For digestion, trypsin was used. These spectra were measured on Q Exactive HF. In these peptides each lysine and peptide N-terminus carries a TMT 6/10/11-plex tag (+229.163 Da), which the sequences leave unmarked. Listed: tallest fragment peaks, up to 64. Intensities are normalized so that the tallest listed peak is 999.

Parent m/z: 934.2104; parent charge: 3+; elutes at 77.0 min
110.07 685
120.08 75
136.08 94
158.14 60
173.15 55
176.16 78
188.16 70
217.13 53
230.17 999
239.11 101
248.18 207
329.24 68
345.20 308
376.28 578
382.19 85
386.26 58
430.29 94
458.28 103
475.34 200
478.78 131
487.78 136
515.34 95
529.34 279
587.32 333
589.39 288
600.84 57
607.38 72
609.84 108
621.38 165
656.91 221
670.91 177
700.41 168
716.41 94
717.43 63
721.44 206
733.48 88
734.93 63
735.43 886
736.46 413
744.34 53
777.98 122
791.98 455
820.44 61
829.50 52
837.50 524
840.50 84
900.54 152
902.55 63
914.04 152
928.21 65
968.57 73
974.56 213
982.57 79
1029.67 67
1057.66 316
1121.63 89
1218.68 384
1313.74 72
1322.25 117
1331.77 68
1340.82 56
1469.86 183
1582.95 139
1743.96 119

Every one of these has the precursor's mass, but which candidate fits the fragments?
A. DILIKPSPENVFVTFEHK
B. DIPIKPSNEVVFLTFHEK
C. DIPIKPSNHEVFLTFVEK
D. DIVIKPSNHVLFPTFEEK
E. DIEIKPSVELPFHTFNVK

The answer is E. How many b and y ions does each candidate match? 3 for A, 3 for B, 3 for C, 3 for D and 28 for E.

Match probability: 99%
Explained peaks: {"376.28": "y1", "475.34": "y2", "589.39": "y3", "736.46": "y4", "837.50": "y5", "974.56": "y6", "487.78": "y6²⁺", "1121.63": "y7", "1218.68": "y8", "609.84": "y8²⁺", "1331.77": "y9", "1743.96": "y13", "345.20": "b1", "458.28": "b2", "587.32": "b3", "700.41": "b4", "1057.66": "b5", "529.34": "b5²⁺", "621.38": "b7²⁺", "1340.82": "b8", "670.91": "b8²⁺", "1469.86": "b9", "735.43": "b9²⁺", "1582.95": "b10", "791.98": "b10²⁺", "840.50": "b11²⁺", "914.04": "b12²⁺", "982.57": "b13²⁺", "478.78": "y6-H2O²⁺", "600.84": "y8-H2O²⁺", "430.29": "a2", "1029.67": "a5", "928.21": "parent-H2O³⁺", "239.11": "internal HT", "382.19": "internal PFH", "744.34": "internal PFHTFN", "110.07": "Imm-H", "120.08": "Imm-F", "230.17": "tag ion"}